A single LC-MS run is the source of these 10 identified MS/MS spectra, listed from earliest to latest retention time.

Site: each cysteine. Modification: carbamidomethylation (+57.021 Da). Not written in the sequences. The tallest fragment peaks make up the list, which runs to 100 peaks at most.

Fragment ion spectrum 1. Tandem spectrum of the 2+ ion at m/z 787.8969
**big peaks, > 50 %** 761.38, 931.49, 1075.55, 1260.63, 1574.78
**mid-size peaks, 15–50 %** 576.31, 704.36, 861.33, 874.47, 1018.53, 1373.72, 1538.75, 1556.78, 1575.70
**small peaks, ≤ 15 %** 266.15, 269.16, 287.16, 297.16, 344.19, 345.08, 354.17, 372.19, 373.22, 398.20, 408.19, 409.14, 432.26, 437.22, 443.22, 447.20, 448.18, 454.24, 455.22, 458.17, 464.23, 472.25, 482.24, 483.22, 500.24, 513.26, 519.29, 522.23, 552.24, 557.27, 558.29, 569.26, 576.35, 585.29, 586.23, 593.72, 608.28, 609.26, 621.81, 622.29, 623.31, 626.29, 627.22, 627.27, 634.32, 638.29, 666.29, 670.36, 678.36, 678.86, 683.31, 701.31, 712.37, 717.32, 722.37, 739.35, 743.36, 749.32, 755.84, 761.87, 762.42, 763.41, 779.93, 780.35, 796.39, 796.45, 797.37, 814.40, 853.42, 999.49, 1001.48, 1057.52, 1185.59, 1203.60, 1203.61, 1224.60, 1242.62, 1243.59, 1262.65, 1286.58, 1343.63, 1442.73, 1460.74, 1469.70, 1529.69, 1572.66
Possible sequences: {"GGSIGQGSGIGQGSSIGR": 0.99}
Precursor mass error: -1.0 ppm
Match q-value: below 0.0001
Precursor neutral mass: 1573.779 Da
Matched peaks:
b4-18: 297.16
a5: 344.19
b5-18: 354.17
b5: 372.19
y4: 432.26
a6: 472.25
b6-18: 482.24
b6-17: 483.22
b6: 500.24
y5: 519.29
b7: 557.27
y6: 576.31
y14-18^2: 621.81
b8-18: 626.29
b8-17: 627.27
y15-18^2: 678.36
y15-18^2 iso1: 678.86
b9-18: 683.31
b9: 701.31
y7: 704.36
y8: 761.38
b10-18: 796.39
b10-17: 797.37
b10: 814.40
b11-18: 853.42
y9: 874.47
y10: 931.49
b12: 999.49
y11: 1018.53
y12: 1075.55
y13-18: 1185.59
y13: 1203.61
y14-18: 1242.62
y14-17: 1243.59
y14: 1260.63
y15: 1373.72
y16-18: 1442.73
y16: 1460.74
precursor: 1574.78

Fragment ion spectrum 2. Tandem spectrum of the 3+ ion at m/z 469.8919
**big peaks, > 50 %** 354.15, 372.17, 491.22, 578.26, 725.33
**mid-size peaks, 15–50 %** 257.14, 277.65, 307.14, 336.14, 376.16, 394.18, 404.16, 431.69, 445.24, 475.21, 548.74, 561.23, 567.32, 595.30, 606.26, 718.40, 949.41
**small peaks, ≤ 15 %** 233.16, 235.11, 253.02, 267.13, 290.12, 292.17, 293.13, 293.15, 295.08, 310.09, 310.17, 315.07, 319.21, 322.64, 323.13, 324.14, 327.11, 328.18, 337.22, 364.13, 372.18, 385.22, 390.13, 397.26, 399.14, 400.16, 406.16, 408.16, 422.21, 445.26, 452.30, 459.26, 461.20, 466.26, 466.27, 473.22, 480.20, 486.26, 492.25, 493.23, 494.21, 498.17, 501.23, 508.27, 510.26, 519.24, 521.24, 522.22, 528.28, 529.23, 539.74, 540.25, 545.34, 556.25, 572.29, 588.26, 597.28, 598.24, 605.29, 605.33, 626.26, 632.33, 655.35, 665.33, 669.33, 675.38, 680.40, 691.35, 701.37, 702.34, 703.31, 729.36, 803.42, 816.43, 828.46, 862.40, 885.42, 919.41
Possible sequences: {"TPIFSHFSPSCK": 0.99}
Precursor mass error: -8.1 ppm
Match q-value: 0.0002
Precursor neutral mass: 1406.654 Da
Matched peaks:
y2-17: 290.12
y2: 307.14
int. FSH-18: 354.15
int. FSH: 372.17
y3-18: 376.16
y3: 394.18
y7^2: 431.69
int. PIFS: 445.24
b4: 459.26
y4-18: 473.22
y8^2: 475.21
y4: 491.22
b5-18: 528.28
y9-18^2: 539.74
y9^2: 548.74
y5-17: 561.23
y5: 578.26
y10^2: 605.29
b6-18: 665.33
y6: 725.33
int. PIFSHF: 729.36
y7: 862.40
y8: 949.41

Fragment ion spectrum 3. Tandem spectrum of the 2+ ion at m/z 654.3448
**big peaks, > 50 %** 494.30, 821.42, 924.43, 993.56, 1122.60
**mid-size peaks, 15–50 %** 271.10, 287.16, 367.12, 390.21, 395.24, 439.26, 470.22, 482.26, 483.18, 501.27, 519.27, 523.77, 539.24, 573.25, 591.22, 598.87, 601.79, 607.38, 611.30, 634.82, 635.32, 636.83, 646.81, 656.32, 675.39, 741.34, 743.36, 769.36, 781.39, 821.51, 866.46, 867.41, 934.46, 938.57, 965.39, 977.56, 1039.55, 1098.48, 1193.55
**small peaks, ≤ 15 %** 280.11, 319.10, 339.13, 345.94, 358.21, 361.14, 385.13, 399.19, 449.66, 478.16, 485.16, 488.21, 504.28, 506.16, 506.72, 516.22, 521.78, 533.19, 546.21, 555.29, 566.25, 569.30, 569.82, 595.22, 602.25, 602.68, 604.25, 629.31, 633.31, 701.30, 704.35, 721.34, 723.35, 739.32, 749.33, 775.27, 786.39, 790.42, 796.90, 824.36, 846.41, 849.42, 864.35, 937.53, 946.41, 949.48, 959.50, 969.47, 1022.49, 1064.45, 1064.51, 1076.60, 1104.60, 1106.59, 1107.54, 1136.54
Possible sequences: {"GQEGDTIIVTFK": 0.90}
Precursor mass error: -1.4 ppm
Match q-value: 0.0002
Precursor neutral mass: 1306.675 Da
Matched peaks:
y4: 494.30
y5: 607.38
b7: 701.30
y7: 821.51
y9: 993.56
y10-18: 1104.60
y10: 1122.60

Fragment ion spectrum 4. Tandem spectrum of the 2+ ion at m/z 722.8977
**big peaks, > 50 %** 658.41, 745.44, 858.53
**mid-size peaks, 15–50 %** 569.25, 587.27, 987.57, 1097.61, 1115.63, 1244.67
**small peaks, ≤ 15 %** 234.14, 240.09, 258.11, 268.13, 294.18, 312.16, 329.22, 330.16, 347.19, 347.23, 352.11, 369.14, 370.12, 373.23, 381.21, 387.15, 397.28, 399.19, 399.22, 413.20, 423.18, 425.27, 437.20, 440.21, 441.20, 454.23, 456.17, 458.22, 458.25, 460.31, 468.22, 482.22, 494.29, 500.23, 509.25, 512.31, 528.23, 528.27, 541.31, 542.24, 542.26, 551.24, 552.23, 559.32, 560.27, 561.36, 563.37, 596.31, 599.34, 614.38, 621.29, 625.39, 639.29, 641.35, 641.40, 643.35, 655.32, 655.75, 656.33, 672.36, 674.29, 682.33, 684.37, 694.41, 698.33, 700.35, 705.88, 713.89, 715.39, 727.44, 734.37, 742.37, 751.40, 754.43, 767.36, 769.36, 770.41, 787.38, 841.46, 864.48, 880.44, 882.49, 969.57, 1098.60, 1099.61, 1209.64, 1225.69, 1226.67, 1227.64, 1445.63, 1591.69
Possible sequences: {"SLEQEISPTLISK": 0.99}
Precursor mass error: -0.8 ppm
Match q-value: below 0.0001
Precursor neutral mass: 1443.781 Da
Matched peaks:
y2: 234.14
int. EQ-18: 240.09
int. EQ: 258.11
b3-18: 312.16
y3-18: 329.22
b3: 330.16
y3: 347.23
int. EQE-18: 369.14
y7^2: 373.23
int. EQE: 387.15
int. PTLI: 425.27
b4-18: 440.21
b4-17: 441.20
b4: 458.22
y4: 460.31
y9^2: 494.29
int. LEQE: 500.23
int. PTLIS: 512.31
y5: 561.36
b5-18: 569.25
b5: 587.27
y6: 658.41
a6: 672.36
b6: 700.35
precursor-18^2: 713.89
y7-18: 727.44
y7: 745.44
b7-18: 769.36
b7: 787.38
y8: 858.53
y9-18: 969.57
y9: 987.57
y10-18: 1097.61
y10-17: 1098.60
y10: 1115.63
y11-18: 1226.67
y11-17: 1227.64
y11: 1244.67

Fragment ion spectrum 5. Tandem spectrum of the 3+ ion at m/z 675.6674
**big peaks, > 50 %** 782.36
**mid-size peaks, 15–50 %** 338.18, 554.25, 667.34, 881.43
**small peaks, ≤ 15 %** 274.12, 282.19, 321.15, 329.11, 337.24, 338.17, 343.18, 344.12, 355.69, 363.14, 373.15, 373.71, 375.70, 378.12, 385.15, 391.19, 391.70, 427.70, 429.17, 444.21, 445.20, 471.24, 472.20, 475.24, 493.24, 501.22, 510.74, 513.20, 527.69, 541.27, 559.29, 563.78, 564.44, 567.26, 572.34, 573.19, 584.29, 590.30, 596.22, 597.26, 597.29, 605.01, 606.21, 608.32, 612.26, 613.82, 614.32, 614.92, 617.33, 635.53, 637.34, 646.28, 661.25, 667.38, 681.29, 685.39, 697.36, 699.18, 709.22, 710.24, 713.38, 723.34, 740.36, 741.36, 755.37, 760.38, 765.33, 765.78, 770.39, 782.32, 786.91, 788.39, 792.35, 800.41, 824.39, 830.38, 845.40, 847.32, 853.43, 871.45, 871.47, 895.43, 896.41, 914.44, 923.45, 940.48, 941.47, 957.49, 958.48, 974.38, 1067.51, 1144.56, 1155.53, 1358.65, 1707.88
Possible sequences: {"IKDQEVSASWVDITDYR": 0.99}
Precursor mass error: -2.3 ppm
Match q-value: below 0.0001
Precursor neutral mass: 2023.980 Da
Matched peaks:
int. SW: 274.12
y2: 338.18
b7-18^2: 391.70
int. QEVS: 444.21
b9-17^2: 471.24
int. DQEV: 472.20
y4: 554.25
b10-18^2: 563.78
b5-17: 597.29
b5: 614.32
y5: 667.34
a6: 685.39
b6: 713.38
y6-17: 765.33
y6: 782.36
b7: 800.41
b8-18: 853.43
b8: 871.45
y7: 881.43
b9-18: 940.48
b9-17: 941.47
b9: 958.48
y8: 1067.51
b10: 1144.56
b12: 1358.65

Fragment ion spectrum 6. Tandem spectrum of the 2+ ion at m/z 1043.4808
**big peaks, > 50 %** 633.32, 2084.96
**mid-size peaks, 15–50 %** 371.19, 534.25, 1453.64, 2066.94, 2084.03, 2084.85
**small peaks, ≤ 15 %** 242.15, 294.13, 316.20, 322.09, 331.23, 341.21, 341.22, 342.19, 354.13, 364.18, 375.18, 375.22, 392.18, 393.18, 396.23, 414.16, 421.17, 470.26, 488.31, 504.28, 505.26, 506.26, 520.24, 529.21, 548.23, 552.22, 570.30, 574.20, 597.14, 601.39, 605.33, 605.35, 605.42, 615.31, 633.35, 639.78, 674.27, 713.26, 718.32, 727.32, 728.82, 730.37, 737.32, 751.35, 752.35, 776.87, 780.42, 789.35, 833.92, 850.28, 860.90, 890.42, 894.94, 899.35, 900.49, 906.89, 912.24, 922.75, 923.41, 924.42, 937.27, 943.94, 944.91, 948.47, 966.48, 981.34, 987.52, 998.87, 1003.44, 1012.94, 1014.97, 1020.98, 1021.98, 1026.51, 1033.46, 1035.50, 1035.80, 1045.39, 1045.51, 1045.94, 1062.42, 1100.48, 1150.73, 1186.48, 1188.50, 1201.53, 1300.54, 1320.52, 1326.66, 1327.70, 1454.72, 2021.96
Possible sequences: {"IQEYVPGISYM[+15.9949]M[+15.9949]GFYQK": 0.99}
Precursor mass error: -5.6 ppm
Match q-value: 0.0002
Precursor neutral mass: 2084.947 Da
Matched peaks:
b2: 242.15
int. ISY: 364.18
b3: 371.19
int. EYV: 392.18
int. QEY: 421.17
int. QEYV: 520.24
b4: 534.25
a5: 605.33
b5-18: 615.31
b5: 633.32
y12-18^2: 718.32
y12^2: 727.32
b6: 730.37
y13^2: 776.87
y6: 789.35
b8: 900.49
b9: 987.52
y9: 1186.48
y12: 1453.64

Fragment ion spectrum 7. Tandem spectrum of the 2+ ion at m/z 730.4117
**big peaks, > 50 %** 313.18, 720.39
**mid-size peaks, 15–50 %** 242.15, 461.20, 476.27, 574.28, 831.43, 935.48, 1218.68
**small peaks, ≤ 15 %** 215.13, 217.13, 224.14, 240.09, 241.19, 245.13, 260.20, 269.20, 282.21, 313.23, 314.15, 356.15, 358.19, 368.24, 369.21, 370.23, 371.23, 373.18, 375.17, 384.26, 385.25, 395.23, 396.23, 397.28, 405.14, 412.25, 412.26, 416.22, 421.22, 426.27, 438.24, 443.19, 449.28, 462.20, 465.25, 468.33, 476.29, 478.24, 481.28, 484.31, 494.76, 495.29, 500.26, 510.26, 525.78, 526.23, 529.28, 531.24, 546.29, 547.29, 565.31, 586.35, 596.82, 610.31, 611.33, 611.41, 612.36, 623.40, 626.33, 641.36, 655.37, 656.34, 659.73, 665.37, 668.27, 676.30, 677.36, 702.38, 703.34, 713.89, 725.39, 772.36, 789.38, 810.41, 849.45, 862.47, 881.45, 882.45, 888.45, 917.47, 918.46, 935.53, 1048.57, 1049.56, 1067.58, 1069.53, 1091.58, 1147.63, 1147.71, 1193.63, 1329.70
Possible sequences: {"LQAVLSQPFTDLK": 0.99}
Precursor mass error: +0.4 ppm
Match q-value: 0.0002
Precursor neutral mass: 1458.809 Da
Matched peaks:
b2-18: 224.14
b2: 242.15
y2: 260.20
b3: 313.18
int. AVLS: 371.23
a4: 384.26
b4-17: 395.23
b4: 412.26
y7-17^2: 416.22
int. PFTD: 461.20
y4: 476.27
y10-18^2: 565.31
int. PFTDL: 574.28
b6: 612.36
y12-17^2: 665.37
y6-18: 702.38
y6: 720.39
y7-17: 831.43
y8-18: 917.47
y8-17: 918.46
y8: 935.48
y9: 1048.57
b10-18: 1067.58
y10: 1147.63
y11: 1218.68
y12-17: 1329.70

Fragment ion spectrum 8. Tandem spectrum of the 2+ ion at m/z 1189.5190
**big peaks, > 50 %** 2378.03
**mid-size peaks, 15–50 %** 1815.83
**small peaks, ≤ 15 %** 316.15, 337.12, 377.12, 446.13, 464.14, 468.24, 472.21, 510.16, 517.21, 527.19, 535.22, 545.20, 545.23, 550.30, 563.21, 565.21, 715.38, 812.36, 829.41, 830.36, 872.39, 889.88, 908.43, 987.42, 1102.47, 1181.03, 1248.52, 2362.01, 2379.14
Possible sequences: {"ESCSVPAVNSVFNDPCFGTYK": 0.90}
Precursor mass error: -5.1 ppm
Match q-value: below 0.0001
Precursor neutral mass: 2377.023 Da
Matched peaks:
b3: 377.12
b4-18: 446.13
b4: 464.14
y4: 468.24
a5: 535.22
b5-18: 545.20
b5: 563.21
b8-18: 812.36
b8: 830.36
y7: 872.39
y16^2: 908.43
y8: 987.42
precursor-17^2: 1181.03
y10: 1248.52
y16: 1815.83
precursor: 2378.03

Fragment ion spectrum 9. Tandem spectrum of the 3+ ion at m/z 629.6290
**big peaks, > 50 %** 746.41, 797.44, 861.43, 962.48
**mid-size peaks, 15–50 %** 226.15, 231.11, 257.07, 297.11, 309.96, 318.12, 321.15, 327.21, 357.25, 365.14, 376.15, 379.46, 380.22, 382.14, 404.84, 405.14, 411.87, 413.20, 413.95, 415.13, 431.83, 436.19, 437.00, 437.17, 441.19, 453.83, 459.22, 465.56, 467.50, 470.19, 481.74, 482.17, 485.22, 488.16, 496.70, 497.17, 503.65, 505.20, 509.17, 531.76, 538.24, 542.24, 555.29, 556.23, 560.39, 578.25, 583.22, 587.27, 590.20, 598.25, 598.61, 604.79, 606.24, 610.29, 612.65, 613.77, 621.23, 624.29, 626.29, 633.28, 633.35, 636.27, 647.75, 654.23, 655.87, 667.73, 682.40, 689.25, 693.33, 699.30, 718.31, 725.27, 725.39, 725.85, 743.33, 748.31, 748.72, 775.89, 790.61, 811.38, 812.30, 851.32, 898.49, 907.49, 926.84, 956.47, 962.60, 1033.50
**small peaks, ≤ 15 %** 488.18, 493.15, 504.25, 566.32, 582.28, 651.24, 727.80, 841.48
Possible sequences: {"DLM[+15.9949]FSDSITDLM[+15.9949]ELPK": 0.90}
Precursor mass error: -2.0 ppm
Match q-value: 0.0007
Precursor neutral mass: 1885.865 Da
Matched peaks:
y2-18: 226.15
y3: 357.25
b3: 376.15
y8^2: 481.74
b4-18: 505.20
y6-64: 682.40
b6: 725.27
y6: 746.41
b7-64: 748.31
y7-64: 797.44
b7: 812.30
y7: 861.43
y8: 962.48

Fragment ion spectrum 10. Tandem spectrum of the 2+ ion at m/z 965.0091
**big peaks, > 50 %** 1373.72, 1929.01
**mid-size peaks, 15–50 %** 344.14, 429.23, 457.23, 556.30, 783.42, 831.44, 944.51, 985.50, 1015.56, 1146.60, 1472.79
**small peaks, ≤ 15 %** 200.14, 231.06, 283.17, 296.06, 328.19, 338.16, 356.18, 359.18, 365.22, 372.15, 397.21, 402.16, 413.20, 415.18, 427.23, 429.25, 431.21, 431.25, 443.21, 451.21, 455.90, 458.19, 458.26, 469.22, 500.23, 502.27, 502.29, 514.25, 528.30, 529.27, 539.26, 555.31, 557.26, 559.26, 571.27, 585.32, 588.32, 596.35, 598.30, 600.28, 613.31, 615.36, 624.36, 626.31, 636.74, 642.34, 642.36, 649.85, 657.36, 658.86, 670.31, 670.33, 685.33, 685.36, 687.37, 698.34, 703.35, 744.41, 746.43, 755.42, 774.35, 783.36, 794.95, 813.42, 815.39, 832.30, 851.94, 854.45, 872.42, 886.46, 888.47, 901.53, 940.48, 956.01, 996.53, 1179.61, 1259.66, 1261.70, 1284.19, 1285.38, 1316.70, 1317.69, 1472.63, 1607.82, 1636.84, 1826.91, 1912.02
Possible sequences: {"IDDLVGGLMALSELHAFK": 0.99}
Precursor mass error: -2.1 ppm
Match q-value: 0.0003
Precursor neutral mass: 1928.004 Da
Matched peaks:
int. DD: 231.06
int. DLV: 328.19
b3: 344.14
int. GGLM: 359.18
y3: 365.22
a4: 429.23
int. LMAL: 429.25
int. DDLV: 443.21
b4: 457.23
y4: 502.27
a5: 528.30
b5: 556.30
a6: 585.32
b6: 613.31
y5: 615.36
a7: 642.34
y12-18^2: 649.85
y12^2: 658.86
b7: 670.33
y13^2: 687.37
y6: 744.41
b8: 783.42
y7-18: 813.42
y7: 831.44
y8: 944.51
precursor-18^2: 956.01
b10: 985.50
y9: 1015.56
y10: 1146.60
y11: 1259.66
y12: 1316.70
y12 iso1: 1317.69
y13: 1373.72
y14: 1472.79
precursor: 1929.01

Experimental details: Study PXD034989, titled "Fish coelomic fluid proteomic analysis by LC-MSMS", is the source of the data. enzyme=trypsin. Data acquired on timsTOF Pro.